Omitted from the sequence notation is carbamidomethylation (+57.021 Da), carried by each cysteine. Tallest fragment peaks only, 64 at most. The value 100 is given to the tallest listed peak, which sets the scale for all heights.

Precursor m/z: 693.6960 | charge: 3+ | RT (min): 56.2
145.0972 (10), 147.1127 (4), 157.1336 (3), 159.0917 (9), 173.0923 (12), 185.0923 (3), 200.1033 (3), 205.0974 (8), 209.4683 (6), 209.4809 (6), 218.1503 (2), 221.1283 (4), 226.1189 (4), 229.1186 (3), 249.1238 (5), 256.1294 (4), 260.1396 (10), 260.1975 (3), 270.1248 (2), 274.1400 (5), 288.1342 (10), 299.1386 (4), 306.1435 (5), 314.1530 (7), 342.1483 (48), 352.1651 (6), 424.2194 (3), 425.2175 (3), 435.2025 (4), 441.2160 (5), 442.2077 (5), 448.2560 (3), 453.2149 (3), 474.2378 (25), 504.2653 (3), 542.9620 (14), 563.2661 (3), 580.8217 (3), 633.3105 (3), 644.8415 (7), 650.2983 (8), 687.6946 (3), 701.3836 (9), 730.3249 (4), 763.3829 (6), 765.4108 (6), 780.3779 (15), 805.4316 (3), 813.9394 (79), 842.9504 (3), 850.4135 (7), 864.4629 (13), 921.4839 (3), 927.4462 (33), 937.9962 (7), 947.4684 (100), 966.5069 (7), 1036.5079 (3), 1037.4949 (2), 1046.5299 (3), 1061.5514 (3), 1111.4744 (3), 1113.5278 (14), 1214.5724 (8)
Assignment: FGFTPQLEAFLATGNRPGR
Posterior probability: 0.90
Lower-ranked matches: none
Modifications: none | Theoretical neutral mass: 2078.0698 Da | Precursor mass error: -1.7 ppm | Matched intensity: 33% | From protein: Sll1380 protein (sll1380, P74162) | Residues: 113-131 | Protein's organism: Synechocystis sp. | Precursor neutral mass: 2078.066 Da | Order not shown by the fragments: E8-R19
Ions assigned:
205.0974 b2
288.1342 internal GFT-H2O
306.1435 internal GFT
352.1651 b3
425.2175 a4
435.2025 b4-H2O
453.2149 b4
474.2378 internal FTPQ
644.8415 y12^2+
687.6946 p-H2O^3+
701.3836 y13^2+
765.4108 y14^2+
805.4316 y15-NH3^2+
813.9394 y15^2+
864.4629 y16^2+
937.9962 y17^2+
966.5069 y18^2+

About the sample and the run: Origin (species): Synechocystis sp. PCC 6803 substr. GT-I. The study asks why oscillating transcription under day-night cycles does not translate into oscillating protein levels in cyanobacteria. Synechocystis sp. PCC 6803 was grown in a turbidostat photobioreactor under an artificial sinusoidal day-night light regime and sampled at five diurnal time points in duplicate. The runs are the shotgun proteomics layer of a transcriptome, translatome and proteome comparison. Conditions of this sample: strain: PCC 6803 substrain GT-I; material: cells; medium: BG-11; setting: turbidostat photobioreactor, artificial day-night light regime, 7% CO2. For digestion, trypsin was used. These are HCD spectra acquired on Q Exactive HF.